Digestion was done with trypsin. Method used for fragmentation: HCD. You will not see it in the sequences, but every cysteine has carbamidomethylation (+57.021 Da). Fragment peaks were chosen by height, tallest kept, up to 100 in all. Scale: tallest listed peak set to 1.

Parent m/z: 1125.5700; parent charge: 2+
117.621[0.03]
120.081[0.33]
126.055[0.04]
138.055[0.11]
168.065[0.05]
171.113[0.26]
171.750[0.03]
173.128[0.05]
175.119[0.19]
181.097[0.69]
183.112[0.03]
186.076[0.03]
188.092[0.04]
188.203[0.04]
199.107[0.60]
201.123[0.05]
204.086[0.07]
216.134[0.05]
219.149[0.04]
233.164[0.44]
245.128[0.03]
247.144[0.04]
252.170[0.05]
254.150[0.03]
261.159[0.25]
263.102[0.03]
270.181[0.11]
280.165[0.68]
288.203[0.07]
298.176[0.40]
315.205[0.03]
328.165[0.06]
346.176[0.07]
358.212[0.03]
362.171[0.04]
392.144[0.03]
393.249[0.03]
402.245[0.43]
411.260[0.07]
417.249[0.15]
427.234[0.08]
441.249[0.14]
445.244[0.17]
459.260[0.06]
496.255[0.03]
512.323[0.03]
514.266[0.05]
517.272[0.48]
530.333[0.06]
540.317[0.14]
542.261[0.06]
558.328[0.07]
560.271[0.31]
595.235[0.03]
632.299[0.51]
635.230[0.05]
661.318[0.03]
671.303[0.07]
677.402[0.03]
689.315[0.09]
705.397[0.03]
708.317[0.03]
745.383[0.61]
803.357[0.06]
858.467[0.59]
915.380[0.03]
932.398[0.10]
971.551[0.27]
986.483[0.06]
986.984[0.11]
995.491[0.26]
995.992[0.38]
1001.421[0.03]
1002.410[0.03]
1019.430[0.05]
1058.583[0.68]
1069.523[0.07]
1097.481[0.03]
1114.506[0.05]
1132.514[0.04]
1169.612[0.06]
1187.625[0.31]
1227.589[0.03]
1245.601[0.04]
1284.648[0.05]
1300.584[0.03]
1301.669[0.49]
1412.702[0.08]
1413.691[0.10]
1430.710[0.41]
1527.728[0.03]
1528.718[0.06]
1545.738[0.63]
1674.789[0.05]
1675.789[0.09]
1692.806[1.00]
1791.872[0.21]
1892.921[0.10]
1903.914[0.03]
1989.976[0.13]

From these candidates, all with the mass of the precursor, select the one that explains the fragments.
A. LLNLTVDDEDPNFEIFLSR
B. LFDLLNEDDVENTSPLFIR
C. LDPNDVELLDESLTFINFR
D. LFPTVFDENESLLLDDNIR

Answer: D

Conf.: 99%
Marked peaks: 175.119 -> y1, 288.203 -> y2, 402.245 -> y3, 517.272 -> y4, 632.299 -> y5, 745.383 -> y6, 858.467 -> y7, 971.551 -> y8, 1058.583 -> y9, 1187.625 -> y10, 1301.669 -> y11, 1430.710 -> y12, 1545.738 -> y13, 1692.806 -> y14, 1791.872 -> y15, 1892.921 -> y16, 1989.976 -> y17, 995.491 -> y17++, 261.159 -> b2, 358.212 -> b3, 459.260 -> b4, 558.328 -> b5, 705.397 -> b6, 1169.612 -> y10-H2O, 1284.648 -> y11-NH3, 1412.702 -> y12-H2O, 1413.691 -> y12-NH3, 1527.728 -> y13-H2O, 1528.718 -> y13-NH3, 1674.789 -> y14-H2O, 1675.789 -> y14-NH3, 986.483 -> y17-H2O++, 986.984 -> y17-NH3++, 441.249 -> b4-H2O, 540.317 -> b5-H2O, 233.164 -> a2, 530.333 -> a5, 677.402 -> a6, 171.113 -> int(PT-CO), 173.128 -> int(TV-CO), 181.097 -> int(PT-H2O), 183.112 -> int(TV-H2O), 199.107 -> int(PT), 201.123 -> int(TV), 219.149 -> int(VF-CO), 245.128 -> int(FP), 247.144 -> int(VF), 263.102 -> int(FD), 280.165 -> int(PTV-H2O), 298.176 -> int(PTV), 328.165 -> int(FPT-H2O), 346.176 -> int(FPT), 362.171 -> int(VFD), 392.144 -> int(FDE), 445.244 -> int(FPTV), 560.271 -> int(PTVFD), 689.315 -> int(PTVFDE), 120.081 -> Imm-F, 995.992 -> y17++ M+1